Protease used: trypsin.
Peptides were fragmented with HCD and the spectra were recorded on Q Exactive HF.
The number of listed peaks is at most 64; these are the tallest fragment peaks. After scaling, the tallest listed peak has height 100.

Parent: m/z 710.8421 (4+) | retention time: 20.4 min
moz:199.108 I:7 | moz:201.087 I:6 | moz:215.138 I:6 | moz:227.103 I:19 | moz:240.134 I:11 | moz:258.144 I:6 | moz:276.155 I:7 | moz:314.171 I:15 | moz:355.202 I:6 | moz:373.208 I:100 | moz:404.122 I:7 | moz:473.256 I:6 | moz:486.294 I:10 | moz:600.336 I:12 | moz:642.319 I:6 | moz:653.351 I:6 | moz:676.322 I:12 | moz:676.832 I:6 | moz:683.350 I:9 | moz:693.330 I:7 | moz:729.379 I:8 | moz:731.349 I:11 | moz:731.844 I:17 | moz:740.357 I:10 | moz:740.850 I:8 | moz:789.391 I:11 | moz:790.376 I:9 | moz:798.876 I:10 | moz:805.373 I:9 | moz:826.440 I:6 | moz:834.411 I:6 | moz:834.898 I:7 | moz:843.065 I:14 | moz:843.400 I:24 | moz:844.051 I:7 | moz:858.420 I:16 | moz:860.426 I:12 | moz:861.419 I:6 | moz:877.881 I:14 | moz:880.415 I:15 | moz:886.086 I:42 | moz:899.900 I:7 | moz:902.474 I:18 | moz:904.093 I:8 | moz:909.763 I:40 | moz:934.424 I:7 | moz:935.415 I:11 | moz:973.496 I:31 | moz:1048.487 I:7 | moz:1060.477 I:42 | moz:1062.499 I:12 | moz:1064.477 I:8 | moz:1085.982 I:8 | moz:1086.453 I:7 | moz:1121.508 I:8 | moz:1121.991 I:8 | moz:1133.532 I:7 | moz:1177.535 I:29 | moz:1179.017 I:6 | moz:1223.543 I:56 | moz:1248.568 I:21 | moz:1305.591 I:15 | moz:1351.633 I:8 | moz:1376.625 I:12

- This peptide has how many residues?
  Number of residues: 23.

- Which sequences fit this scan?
  - LAEINREFLC[Carbamidomethyl]DQKYSDEENLPEK	almost certain

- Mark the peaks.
  373.208 [y(3)], 1223.543 [y(10)], 886.086 [y(21)³⁺], 1060.477 [y(9)], 909.763 [y(22)³⁺], 843.400 [y(20)³⁺ iso1], 227.103 [int(PE)], 731.844 [y(12)-NH3²⁺], 858.420 [y(7)], 314.171 [b(3)], 877.881 [y(14)²⁺], 843.065 [y(20)³⁺], 600.336 [y(5)], 676.322 [y(11)²⁺], 731.349 [y(12)-H2O²⁺], 486.294 [y(4)], 740.357 [y(12)²⁺], 805.373 [y(19)³⁺], 729.379 [y(6)], 1351.633 [y(11)], 404.122 [int(C[Carbamidomethyl]DQ)], 276.155 [y(2)], 199.108 [int(PE-CO)], 934.424 [y(15)²⁺], 201.087 [int(AE)], 355.202 [y(3)-H2O], 258.144 [y(2)-H2O], 826.440 [b(7)]

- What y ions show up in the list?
  y2, y3, y4, y5, y6, y7, y9, y10, y11, y12, y14, y15, y19, y20, y21 and y22.

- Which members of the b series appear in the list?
  b3 and b7.